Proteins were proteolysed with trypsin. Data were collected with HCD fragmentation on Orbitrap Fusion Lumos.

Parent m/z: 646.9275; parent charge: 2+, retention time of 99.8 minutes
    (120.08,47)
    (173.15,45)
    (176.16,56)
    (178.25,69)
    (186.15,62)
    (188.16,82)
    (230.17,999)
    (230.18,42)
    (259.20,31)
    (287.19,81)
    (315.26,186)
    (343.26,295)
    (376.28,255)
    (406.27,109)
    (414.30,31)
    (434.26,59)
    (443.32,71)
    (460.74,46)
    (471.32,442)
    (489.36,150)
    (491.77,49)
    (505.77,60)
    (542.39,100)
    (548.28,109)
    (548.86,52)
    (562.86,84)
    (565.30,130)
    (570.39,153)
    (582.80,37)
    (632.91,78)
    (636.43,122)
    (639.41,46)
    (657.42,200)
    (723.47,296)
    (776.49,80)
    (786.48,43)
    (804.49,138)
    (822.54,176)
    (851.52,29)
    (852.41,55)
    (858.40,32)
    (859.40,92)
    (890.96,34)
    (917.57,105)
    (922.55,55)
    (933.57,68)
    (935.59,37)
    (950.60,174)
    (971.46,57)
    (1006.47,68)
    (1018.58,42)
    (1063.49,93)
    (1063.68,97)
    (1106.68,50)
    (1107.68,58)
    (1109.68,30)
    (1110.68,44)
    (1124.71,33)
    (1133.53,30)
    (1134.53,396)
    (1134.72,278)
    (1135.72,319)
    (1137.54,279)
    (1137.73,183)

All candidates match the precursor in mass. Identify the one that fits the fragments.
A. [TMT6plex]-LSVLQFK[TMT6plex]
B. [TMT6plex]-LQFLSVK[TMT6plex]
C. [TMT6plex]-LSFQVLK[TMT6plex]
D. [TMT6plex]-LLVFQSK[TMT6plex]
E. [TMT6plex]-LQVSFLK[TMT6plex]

Candidate E. In terms of matched b and y ions, the counts are 4 for A, 6 for B, 6 for C, 4 for D and 12 for E.

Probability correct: 0.99
What each peak is:
y1	376.28
y2	489.36
y3	636.43
y4	723.47
y5	822.54
y6	950.60
b1	343.26
b2	471.32
b3	570.39
b4	657.42
b5	804.49
b6	917.57
y6-NH3	933.57
b4-H2O	639.41
b5-H2O	786.48
a1	315.26
a2	443.32
a3	542.39
a5	776.49
imm. F	120.08
intact tag	230.17